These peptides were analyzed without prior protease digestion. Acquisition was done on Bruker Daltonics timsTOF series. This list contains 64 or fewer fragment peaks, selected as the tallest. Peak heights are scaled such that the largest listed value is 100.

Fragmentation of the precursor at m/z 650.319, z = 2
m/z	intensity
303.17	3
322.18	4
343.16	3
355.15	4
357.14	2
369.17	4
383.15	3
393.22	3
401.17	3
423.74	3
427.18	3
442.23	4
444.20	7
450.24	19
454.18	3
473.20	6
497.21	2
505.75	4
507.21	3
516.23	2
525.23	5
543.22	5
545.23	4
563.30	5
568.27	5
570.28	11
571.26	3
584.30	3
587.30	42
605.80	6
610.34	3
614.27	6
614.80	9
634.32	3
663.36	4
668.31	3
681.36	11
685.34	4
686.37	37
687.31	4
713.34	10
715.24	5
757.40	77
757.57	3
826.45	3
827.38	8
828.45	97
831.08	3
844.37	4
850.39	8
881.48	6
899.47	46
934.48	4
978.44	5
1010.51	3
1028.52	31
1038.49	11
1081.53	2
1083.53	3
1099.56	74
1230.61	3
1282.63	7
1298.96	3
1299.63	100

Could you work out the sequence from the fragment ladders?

Taking the precursor at m/z 650.319 with its charge of 2+, we get a neutral mass of 1298.623 Da.

y ladder as read from the C-terminus, with water plus a proton (19.018) as the base:
y2 322.18: +303.16 = a gap (could be F + R, in either order)
y3 393.22: +71.04 = A
y4 450.24: +57.02 = G
y5 587.30: +137.06 = H
y6 686.37: +99.07 = V
y7 757.40: +71.03 = A
y8 828.45: +71.05 = A
y9 899.47: +71.02 = A
y10 1028.52: +129.05 = E
y11 1099.56: +71.04 = A
Interval from the last y ion to the full peptide (MH+): 200.07 = a gap (could be A + E, or C + P, in either order)

b series, N-terminal end first, starting from the mass of a proton (1.007):
b ion 401.17: +400.16 = an unread stretch
b ion 614.27: +213.10 = a gap (could be N + V, in either order)
b ion 713.34: +99.07 = V
b ion 850.39: +137.05 = H
b ion 978.44: +128.05 = a gap (could be Q, or A + G, in either order)
From the final b ion to the full peptide (MH+, water subtracted): 303.18 = a gap (could be F + R, in either order)

That gives <gap 200.07>AEAAAVHGA<gap 303.16>; these steps do not settle the rest.

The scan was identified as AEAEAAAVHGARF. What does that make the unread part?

- AE: calculated 200.080, observed 200.07
- RF: calculated 303.170, observed 303.16
Total: 1298.637 Da calculated, 1298.623 Da from the precursor.

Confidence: very strong, 99%
Ion assignments:
m/z 322.18: y(2)
m/z 343.16: internal-AEAA
m/z 383.15: b(4)-H2O
m/z 393.22: y(3)
m/z 401.17: b(4)
m/z 450.24: y(4)
m/z 454.18: b(5)-H2O
m/z 505.75: y(10)-H2O++
m/z 525.23: b(6)-H2O
m/z 543.22: b(6)
m/z 570.28: y(5)-NH3
m/z 587.30: y(5)
m/z 605.80: y(12)-H2O++
m/z 614.27: b(7)
m/z 614.80: y(12)++
m/z 685.34: a(8)
m/z 686.37: y(6)
m/z 713.34: b(8)
m/z 757.40: y(7)
m/z 828.45: y(8)
m/z 850.39: b(9)
m/z 899.47: y(9)
m/z 978.44: b(11)
m/z 1010.51: y(10)-H2O
m/z 1028.52: y(10)
m/z 1081.53: y(11)-H2O
m/z 1099.56: y(11)
m/z 1299.63: p